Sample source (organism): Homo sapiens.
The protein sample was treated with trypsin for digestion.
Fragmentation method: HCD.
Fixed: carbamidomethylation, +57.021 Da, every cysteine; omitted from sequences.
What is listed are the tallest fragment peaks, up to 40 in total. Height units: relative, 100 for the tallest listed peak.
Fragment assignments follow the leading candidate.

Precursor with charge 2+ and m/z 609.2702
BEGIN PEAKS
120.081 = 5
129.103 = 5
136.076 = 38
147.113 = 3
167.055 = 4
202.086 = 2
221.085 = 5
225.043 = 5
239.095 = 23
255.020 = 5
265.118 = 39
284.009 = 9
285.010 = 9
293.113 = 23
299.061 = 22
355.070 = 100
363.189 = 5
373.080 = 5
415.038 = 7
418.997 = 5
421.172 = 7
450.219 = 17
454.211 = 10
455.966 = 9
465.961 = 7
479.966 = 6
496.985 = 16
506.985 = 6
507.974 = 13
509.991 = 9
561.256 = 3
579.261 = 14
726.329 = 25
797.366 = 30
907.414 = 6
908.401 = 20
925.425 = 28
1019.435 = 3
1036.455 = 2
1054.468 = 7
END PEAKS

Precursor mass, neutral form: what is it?
The value is 1216.526 Da, the product of (m/z − 1.00728) and 2.

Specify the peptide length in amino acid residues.
The peptide has 10 residues.

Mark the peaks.
147.11 is y1 +K, 363.19 is y3 +SQ(+0.98), 450.22 is y4 +S, 579.26 is y5 +E, 726.33 is y6 +F, 797.37 is y7 +A, 925.43 is y8 +Q, 1054.47 is y9 +E, 293.11 is b2 +YE, 421.17 is b3 +Q, 129.10 is y1-H2O, 561.26 is y5-H2O, 907.41 is y8-H2O, 908.40 is y8-NH3, 454.21 is y8-H2O^2, 1036.46 is y9-H2O, 265.12 is a2, 120.08 is Imm-F, 136.08 is Imm-Y

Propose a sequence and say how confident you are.
YEQAFESSQ(+0.98)K
Confidence: very high
Competing matches: -

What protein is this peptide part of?
Protein yippee-like 3 (YPEL3, P61236), residues 90 to 99.

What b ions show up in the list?
b2 and b3.

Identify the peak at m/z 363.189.
m/z 363.189 is assigned as y3, that is, the last 3 residues (SQK), charge 1+.